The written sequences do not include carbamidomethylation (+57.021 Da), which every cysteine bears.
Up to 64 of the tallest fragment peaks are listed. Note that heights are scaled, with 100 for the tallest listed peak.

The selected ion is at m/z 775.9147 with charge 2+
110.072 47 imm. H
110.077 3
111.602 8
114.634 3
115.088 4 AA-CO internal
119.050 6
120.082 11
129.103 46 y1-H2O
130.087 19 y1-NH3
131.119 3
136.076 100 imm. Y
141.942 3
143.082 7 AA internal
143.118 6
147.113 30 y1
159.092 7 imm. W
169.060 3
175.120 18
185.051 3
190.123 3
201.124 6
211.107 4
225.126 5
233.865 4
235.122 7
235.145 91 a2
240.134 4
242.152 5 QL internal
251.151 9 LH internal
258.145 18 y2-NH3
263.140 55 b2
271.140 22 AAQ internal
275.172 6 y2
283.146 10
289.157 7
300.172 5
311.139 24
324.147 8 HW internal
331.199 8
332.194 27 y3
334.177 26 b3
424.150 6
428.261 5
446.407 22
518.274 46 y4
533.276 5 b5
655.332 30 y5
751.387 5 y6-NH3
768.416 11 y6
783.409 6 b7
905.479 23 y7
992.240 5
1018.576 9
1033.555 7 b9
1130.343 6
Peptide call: YVAAQLHLHWGQK (0.99)
Modified residues: none
Formula: C73H107N21O17
Share of listed intensity explained: 76%
Bond coverage: 10 of 12
Protein match: Carbonic anhydrase 14 (CA14, Q9ULX7)
Residues: 103-115
Protein's organism: Homo sapiens
Residues whose order the peaks leave open: Y1-V2, A4-Q5

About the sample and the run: Material from Homo sapiens was analysed. Digestion was done with trypsin. Fragment ions were generated by HCD.